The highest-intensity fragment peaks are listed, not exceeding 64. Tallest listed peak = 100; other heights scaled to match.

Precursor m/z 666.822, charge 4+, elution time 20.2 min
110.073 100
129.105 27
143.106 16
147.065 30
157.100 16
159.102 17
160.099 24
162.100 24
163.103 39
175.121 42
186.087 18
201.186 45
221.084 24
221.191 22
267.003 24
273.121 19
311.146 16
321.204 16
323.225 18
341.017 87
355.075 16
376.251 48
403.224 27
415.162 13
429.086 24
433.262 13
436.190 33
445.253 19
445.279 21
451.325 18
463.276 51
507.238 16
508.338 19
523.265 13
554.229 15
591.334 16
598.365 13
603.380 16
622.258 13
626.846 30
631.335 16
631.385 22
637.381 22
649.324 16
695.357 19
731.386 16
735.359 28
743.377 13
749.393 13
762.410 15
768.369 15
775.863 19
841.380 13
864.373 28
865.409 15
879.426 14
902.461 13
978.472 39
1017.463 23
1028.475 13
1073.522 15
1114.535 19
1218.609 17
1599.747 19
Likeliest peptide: (itraq8)-ASPAPGSGHPDGSGAHLEMNSLDR
Est. probability: 90%
PTMs: an iTRAQ 8-plex tag on the N-terminus
Formula: C103[13C]7H174N35[15N]O39S
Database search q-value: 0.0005
From protein: Translocase of outer mitochondrial membrane 70 (TOMM70, A0ABI7X7H0)
Species: Felis catus
Neutral mass: 2663.259 Da
Order not fixed by the main ion series: P3-A4, P5-A15, H16-L17, M19-S21, L22-D23
Explained peaks: 110.073 H immonium | 175.121 y1 | 273.121 y2-NH3 | 376.251 b1 | 403.224 y3 | 445.279 b2-H2O | 463.276 b2 | 735.359 y6 | 775.863 b15^2+ | 864.373 y7 | 1017.463 y20^2+ | 1114.535 y9

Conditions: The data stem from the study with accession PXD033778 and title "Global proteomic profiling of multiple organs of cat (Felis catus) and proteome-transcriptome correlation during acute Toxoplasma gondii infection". The sample originates from Felis catus. Proteins were digested with trypsin. Mass spectrometer used: TripleTOF 5600.